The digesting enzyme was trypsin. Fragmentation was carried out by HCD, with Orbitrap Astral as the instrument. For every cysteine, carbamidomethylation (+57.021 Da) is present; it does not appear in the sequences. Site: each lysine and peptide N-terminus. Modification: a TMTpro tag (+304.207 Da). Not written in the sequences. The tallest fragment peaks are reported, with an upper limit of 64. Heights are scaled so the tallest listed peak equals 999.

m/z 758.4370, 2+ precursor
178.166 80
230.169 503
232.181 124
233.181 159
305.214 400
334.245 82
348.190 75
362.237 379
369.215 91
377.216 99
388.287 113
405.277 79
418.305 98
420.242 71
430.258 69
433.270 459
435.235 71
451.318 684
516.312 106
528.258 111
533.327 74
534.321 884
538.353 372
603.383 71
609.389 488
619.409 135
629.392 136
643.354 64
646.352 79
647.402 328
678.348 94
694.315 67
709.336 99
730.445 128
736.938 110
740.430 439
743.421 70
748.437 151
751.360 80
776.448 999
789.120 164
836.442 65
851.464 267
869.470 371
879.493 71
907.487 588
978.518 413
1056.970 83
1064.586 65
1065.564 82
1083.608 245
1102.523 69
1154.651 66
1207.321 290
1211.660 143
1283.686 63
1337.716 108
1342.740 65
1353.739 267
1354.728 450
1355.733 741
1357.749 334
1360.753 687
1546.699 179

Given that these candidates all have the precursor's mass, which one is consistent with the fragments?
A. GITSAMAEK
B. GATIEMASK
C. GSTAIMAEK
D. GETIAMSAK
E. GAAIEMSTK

Choice B, GATIEMASK. Per candidate, the matched b and y ions number 4 for A, 16 for B, 4 for C, 8 for D and 6 for E.

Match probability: 99%
Peak assignments: [(305.214, "whole tag"), (334.245, "a1"), (362.237, "b1"), (405.277, "a2"), (433.270, "b2"), (435.235, "y5^2"), (451.318, "y1"), (516.312, "b3-18"), (534.321, "b3"), (538.353, "y2"), (609.389, "y3"), (619.409, "a4"), (629.392, "b4-18"), (647.402, "b4"), (740.430, "y4"), (776.448, "b5"), (851.464, "y5-18"), (869.470, "y5"), (879.493, "a6"), (907.487, "b6"), (978.518, "b7"), (1065.564, "b8"), (1083.608, "y7"), (1154.651, "y8")]